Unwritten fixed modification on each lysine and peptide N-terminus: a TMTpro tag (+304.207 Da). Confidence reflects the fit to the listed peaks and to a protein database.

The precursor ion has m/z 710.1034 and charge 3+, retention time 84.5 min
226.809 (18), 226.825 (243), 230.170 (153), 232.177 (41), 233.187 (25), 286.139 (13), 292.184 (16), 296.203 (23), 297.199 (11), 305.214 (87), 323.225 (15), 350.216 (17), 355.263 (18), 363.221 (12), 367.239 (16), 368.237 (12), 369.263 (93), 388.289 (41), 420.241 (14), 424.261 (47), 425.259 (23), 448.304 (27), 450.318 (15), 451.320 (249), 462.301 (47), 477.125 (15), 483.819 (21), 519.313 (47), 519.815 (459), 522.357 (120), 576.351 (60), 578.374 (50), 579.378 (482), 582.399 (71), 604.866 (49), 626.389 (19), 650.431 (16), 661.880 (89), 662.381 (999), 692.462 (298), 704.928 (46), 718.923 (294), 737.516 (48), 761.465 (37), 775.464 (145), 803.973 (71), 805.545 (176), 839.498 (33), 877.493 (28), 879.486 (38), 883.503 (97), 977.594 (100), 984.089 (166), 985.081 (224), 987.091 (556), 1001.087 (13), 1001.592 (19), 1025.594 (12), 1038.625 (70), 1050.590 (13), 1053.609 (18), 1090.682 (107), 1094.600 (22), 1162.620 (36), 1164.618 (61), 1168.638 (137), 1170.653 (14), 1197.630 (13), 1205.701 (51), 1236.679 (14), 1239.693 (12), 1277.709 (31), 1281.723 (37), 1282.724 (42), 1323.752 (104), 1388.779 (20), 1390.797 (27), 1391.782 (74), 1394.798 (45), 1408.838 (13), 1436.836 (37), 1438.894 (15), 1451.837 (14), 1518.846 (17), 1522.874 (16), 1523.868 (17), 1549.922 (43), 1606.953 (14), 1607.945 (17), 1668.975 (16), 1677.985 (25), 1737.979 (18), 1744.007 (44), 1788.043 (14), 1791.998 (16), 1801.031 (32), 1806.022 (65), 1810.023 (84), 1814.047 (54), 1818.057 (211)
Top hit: KWDLGDILGAK
Posterior probability: 0.99
Other contenders: none in contention
Theoretical neutral mass: 2127.2874 Da | Error: +0.5 ppm | Explained intensity: 55%
Peak assignments: 286.139 is internal DLG; 305.214 is intact tag; 369.263 is b1++; 451.320 is y1; 462.301 is b2++; 519.815 is b3++; 522.357 is y2; 576.351 is b4++; 579.378 is y3; 604.866 is b5++; 662.381 is b6++; 692.462 is y4; 718.923 is b7++; 737.516 is b1; 775.464 is b8++; 803.973 is b9++; 805.545 is y5; 839.498 is b10++; 977.594 is y7; 1038.625 is b3; 1090.682 is y8; 1205.701 is y9; 1323.752 is b6; 1391.782 is y10; 1408.838 is a7; 1436.836 is b7; 1549.922 is b8; 1606.953 is b9; 1607.945 is b9 M+1; 1677.985 is b10

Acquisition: Protease for the digest: trypsin. The measurements were made on Orbitrap Fusion Lumos.